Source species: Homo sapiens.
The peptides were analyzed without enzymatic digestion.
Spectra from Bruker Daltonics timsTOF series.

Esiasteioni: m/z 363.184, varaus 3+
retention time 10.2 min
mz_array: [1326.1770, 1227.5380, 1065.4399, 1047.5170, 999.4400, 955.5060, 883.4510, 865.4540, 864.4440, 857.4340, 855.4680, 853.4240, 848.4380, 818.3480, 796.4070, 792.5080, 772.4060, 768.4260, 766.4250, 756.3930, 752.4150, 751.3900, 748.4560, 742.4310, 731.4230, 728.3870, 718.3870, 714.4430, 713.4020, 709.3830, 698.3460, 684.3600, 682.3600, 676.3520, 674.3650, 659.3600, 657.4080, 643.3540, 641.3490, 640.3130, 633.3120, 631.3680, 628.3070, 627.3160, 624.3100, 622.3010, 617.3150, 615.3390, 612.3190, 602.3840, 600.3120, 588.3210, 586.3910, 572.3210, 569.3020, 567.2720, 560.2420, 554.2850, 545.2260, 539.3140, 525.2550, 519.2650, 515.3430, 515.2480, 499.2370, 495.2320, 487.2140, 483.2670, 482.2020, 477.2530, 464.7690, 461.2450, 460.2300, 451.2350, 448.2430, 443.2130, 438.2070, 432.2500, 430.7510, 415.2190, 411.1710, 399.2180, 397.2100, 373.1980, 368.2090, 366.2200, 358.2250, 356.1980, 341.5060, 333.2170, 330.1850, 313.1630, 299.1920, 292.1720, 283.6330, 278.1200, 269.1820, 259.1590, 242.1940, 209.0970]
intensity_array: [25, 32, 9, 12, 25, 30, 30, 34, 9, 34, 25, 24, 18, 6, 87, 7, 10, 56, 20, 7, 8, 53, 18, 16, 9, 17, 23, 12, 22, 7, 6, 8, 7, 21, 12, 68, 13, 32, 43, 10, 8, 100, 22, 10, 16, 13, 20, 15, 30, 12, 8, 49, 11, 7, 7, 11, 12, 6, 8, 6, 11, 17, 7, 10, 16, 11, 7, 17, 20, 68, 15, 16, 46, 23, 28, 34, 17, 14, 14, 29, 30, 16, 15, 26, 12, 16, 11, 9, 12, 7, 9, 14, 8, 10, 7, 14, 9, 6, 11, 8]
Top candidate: RICSKAHSW
Match probability: 0.99
Mods: none
Share of listed intensity explained: 34%
Backbone bonds with an ion: 7 of 8
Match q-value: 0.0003
Protein's organism: Homo sapiens
Observed mass: 1086.530 Da
Marked peaks:
631.37,a6
796.41,b7
659.36,b6
768.43,a7
588.32,b5
460.23,b4
641.35,b6-H2O
865.45,b8-H2O
443.21,b4-NH3
883.45,b8
411.17,y3-H2O
373.20,b3
628.31,y5
482.20,y4-H2O
242.19,a2
330.19,b6^2
818.35,y7